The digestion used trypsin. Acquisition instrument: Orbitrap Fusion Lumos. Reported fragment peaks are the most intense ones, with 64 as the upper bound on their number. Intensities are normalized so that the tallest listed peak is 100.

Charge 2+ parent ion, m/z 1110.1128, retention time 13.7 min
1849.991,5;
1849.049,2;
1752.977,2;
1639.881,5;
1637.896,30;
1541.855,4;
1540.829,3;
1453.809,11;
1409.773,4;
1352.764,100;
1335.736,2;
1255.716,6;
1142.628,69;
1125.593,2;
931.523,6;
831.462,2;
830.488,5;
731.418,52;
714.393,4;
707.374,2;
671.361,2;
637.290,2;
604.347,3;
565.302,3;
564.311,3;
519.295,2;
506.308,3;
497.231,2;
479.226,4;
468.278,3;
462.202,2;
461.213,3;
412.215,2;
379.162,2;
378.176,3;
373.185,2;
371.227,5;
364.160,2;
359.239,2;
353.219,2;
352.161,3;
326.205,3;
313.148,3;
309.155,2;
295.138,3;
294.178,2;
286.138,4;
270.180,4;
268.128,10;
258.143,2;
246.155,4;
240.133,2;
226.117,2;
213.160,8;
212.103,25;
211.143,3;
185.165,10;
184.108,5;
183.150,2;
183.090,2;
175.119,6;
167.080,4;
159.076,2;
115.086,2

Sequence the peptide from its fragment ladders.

The 2+ precursor at m/z 1110.1128 corresponds to a neutral mass of 2218.211 Da.

y-ion ladder, read starting at the C-terminus, from H2O plus a proton (19.018):
y1 175.119: +156.101 = R
y2 246.155: +71.036 = A
y3 359.239: +113.084 = L/I
y4 506.308: +147.069 = F
y6 731.418: +225.110 = a gap (could be P + Q, in either order)
y7 830.488: +99.070 = V
y8 931.523: +101.035 = T
y10 1142.628: +211.105 = a gap (could be N + P, in either order)
y11 1255.716: +113.088 = L/I
y12 1352.764: +97.048 = P
y13 1453.809: +101.045 = T
y14 1540.829: +87.020 = S
y15 1637.896: +97.067 = P
Gap between the last y ion and the whole peptide (MH+): 581.32 = a gap, left open

b-ion ladder, read starting at the N-terminus, from a single proton (1.007):
b2 213.160: +212.153 = a gap (could be L/I + V, in either order)
b3 270.180: +57.020 = G
b4 371.227: +101.047 = T
b5 468.278: +97.051 = P

Between the cleavages of b 468.278 and y 1637.896, by the precursor mass: 114.05 = N

Combined: [212.153 Da]GTPNPSTPL[211.105 Da]TV[225.110 Da]FLAR. These steps give only the mass of each gap. Read L as L or I.

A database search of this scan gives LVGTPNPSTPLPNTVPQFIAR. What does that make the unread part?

- LV: calculated 212.152, observed 212.153
- PN: calculated 211.096, observed 211.105
- PQ: calculated 225.111, observed 225.110
Whole peptide: calculated 2218.211 Da, measured 2218.211.

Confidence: 0.99
Ion assignments:
- y1, 175.119
- y2, 246.155
- y3, 359.239
- y4, 506.308
- y6, 731.418
- y7, 830.488
- y8, 931.523
- y10, 1142.628
- y11, 1255.716
- y12, 1352.764
- y13, 1453.809
- y14, 1540.829
- y15, 1637.896
- b2, 213.160
- b3, 270.180
- b4, 371.227
- b5, 468.278
- y6-NH3, 714.393
- y10-NH3, 1125.593
- y12-NH3, 1335.736
- b4-H2O, 353.219
- b6-H2O, 564.311
- b6-NH3, 565.302
- a2, 185.165
- int GT, 159.076
- int PL-CO, 183.150
- int PN-CO, 184.108
- int PL, 211.143
- int PN, 212.103
- int PQ, 226.117
- int VGT-H2O, 240.133
- int VGT, 258.143
- int PST-H2O, 268.128
- int PST, 286.138
- int TPN-H2O, 295.138
- int PNP, 309.155
- int TPN, 313.148
- int PQF, 373.185
- int PNTV, 412.215
- int PNPST, 497.231